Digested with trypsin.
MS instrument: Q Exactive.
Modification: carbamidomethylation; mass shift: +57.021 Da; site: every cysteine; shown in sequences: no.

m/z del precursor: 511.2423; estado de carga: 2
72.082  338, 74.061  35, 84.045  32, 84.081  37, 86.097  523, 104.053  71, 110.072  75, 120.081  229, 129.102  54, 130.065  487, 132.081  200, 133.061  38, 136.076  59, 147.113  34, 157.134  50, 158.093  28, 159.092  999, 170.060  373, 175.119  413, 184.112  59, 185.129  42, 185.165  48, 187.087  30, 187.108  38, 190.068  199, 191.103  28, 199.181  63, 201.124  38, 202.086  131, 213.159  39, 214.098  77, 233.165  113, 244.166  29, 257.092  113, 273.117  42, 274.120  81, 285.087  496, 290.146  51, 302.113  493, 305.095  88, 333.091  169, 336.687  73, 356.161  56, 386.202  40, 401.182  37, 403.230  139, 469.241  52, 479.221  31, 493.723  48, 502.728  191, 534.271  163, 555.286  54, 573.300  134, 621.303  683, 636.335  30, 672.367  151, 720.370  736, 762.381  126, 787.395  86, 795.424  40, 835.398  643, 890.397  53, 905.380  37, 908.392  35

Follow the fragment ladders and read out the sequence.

The precursor m/z of 511.2423 at charge 2+ translates to a neutral mass of 1020.470 Da.

Series: y; read from: C-terminus; start: water plus a proton (19.018):
y1 175.119: +156.101 = R
y2 290.146: +115.027 = D
y3 403.230: +113.084 = L/I
y4 534.271: +131.041 = M
y5 621.303: +87.032 = S
y6 720.370: +99.067 = V
y7 835.398: +115.028 = D
Between the last y ion and the whole peptide (MH+): 186.08 = W

We read the b series from the N-terminus, starting from a proton (1.007):
b2 302.113: +301.106 = a gap that fits D + W (order open)
b3 401.182: +99.069 = V

With a calculated mass of 1020.470 Da, WDVSMLDR is the matched peptide. These steps cannot tell L from I.

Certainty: 99%
Peak identities: 159.09 imm W; 720.37 y6+; 621.30 y5+; 835.40 y7+; 86.10 imm L/I; 302.11 b2+; 175.12 y1+; 72.08 imm V; 502.73 parent-NH3++; 534.27 y4+; 403.23 y3+; 274.12 a2+; 104.05 imm M; 290.15 y2+; 273.12 y2-NH3+; 386.20 y3-NH3+; 187.11 internal-VS; 401.18 b3+; 158.09 y1-NH3+